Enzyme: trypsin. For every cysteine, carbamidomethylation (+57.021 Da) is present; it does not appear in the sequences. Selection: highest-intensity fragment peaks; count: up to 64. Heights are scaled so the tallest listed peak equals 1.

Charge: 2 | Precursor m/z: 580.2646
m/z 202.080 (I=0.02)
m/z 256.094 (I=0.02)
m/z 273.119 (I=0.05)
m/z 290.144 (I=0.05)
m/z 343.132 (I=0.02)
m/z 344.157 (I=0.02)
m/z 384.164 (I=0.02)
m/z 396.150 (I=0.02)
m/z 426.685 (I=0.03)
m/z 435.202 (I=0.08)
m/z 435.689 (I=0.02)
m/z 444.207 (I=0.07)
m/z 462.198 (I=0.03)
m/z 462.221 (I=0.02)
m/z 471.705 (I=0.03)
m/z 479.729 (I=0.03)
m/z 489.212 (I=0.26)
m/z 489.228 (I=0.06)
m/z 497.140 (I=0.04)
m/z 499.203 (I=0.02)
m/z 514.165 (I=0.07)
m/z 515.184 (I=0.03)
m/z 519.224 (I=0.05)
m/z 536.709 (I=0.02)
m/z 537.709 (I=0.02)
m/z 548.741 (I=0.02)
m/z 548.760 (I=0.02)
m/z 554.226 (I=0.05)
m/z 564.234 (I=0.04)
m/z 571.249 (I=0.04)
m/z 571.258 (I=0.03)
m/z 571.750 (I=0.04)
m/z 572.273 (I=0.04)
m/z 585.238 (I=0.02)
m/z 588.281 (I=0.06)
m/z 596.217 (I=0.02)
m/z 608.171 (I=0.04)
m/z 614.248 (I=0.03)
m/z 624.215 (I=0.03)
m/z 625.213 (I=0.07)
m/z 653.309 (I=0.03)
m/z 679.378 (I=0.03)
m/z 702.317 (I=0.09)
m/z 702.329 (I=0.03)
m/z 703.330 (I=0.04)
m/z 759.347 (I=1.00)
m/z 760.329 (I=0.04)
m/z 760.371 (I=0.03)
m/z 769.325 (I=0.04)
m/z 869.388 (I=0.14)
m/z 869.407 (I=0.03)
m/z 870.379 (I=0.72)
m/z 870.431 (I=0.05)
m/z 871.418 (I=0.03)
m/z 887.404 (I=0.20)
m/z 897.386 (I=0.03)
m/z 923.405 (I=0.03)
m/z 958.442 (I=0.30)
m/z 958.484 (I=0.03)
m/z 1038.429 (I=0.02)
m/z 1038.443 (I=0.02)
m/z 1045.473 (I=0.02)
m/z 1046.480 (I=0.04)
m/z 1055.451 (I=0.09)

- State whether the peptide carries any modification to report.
  Yes. Reportable: phosphorylation on Y8.

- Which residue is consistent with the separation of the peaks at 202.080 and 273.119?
  The residue mass of alanine (A) is 71.037, which matches the gap of 71.039.

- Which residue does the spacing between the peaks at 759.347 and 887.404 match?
  With a residue mass of 128.059, glutamine (Q) matches the gap of 128.057.

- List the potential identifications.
  1. NSAQGNVY[Phospho]VK (high)

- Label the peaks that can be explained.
    759.347 y6
  870.379 y7-17
  958.442 y8
  489.212 y3
  887.404 y7
  702.317 y5
  444.207 y7^2
  588.281 y4
  554.226 b6-18
  273.119 b3
  571.750 p-17^2
  571.249 y4-17
  479.729 y8^2
  653.309 b7-18
  571.258 p-18^2
  256.094 b3-17
  344.157 int(SAQG)
  435.689 y7-17^2
  202.080 b2
  1045.473 y9

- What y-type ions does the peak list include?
  y3, y4, y5, y6, y7, y8 and y9.

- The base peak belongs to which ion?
  For m/z 759.347, the assignment is y6: the last 6 residues (GNVYVK), charge 1+.

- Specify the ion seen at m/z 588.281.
  The identity of the m/z 588.281 peak is y4: the last 4 residues (VYVK), charge 1+.